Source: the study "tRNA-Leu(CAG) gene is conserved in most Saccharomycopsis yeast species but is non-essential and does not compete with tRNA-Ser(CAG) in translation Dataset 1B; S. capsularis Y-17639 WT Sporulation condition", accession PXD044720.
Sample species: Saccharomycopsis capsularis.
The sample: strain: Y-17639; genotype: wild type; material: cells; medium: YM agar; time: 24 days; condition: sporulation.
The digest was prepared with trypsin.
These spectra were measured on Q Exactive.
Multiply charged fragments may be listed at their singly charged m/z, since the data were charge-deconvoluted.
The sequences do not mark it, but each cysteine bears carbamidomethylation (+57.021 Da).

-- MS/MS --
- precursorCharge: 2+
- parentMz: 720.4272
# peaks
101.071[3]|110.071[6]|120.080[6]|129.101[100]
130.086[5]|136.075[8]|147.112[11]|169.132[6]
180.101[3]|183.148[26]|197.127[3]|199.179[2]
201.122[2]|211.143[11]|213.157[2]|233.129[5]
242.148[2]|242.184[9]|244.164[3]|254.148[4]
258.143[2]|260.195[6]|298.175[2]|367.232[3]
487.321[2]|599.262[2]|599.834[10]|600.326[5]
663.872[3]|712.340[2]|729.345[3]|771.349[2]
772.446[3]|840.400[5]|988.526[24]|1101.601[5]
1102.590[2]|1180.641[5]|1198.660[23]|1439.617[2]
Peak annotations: y1 (147.112), y2 (260.195), y4 (487.321), y7 (772.446), y9 (988.526), y10 (1101.601), y11 (1198.660), y11++ (599.834), b2 (242.184), b11 (1180.641), y1-H2O (129.101), y1-NH3 (130.086), internal-PLS (298.175), internal-PLSEGD (599.262), imm(Q) (101.071)
Putative peptide: IKPLSEGDIQVLK (99%)
Mods: none | Elemental formula: C65H114N16O20 | Calculated mass: 1438.8395 Da | Error: +0.2 ppm | Share of listed intensity explained: 64% | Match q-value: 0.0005 | Order taken from the database: I1-K2, S5-E6, G7-I9, Q10-V11